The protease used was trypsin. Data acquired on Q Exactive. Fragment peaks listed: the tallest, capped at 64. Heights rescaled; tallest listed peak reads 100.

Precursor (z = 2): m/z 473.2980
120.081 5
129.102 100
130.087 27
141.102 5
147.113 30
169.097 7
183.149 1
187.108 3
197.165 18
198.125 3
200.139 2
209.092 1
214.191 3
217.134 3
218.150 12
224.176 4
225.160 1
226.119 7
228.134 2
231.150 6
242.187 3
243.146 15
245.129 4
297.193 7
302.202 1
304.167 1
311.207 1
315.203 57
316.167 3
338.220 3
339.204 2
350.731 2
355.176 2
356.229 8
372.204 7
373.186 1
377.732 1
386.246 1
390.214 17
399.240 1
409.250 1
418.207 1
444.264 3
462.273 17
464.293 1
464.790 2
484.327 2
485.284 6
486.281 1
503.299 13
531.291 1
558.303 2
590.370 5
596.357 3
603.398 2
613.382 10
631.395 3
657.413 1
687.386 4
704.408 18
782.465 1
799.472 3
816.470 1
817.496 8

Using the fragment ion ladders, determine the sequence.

The 2+ precursor ion, m/z 473.2980, has neutral mass 944.581 Da.

y ladder from the C-terminus, baseline water + proton = 19.018:
y1 147.113: +128.095 = K
y2 218.150: +71.037 = A
y3 315.203: +97.053 = P
y4 462.273: +147.070 = F
y5 590.370: +128.097 = K
y6 704.408: +114.038 = N
y7 817.496: +113.088 = L/I
From the end of the y ladder to the whole peptide (MH+): 128.09 = K

Beginning at a proton (1.007), read the b ions from the N-terminus:
b2 242.187: +241.180 = maybe K + L/I; order not shown
b3 356.229: +114.042 = N
b4 484.327: +128.098 = K
b5 631.395: +147.068 = F
b7 799.472: +168.077 = maybe A + P; order not shown
Going from the last b ion to the whole peptide (MH+ minus water): 128.11 = K

For the matched peptide, KINKFPAK, the calculated mass is 944.581 Da. Telling L from I takes more than these masses.

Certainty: very high, 99%
Annotation: 120.081 imm F, 129.102 y_1-H2O, 130.087 y_1-NH3, 141.102 PA-CO internal, 147.113 y_1, 169.097 PA internal, 200.139 y_2-H2O, 214.191 a_2, 217.134 FP-CO internal, 218.150 y_2, 224.176 b_2-H2O, 225.160 b_2-NH3, 228.134 IN internal, 242.187 b_2, 243.146 NK internal, 245.129 FP internal, 297.193 y_3-H2O, 315.203 y_3, 316.167 FPA internal, 338.220 b_3-H2O, 339.204 b_3-NH3, 356.229 b_3, 390.214 NKF internal, 409.250 y_7++, 444.264 y_4-H2O, 462.273 y_4, 464.293 precursor-H2O++, 464.790 precursor-NH3++, 484.327 b_4, 503.299 INKF internal, 590.370 y_5, 603.398 a_5, 613.382 b_5-H2O, 631.395 b_5, 687.386 y_6-NH3, 704.408 y_6, 782.465 b_7-NH3, 799.472 b_7, 817.496 y_7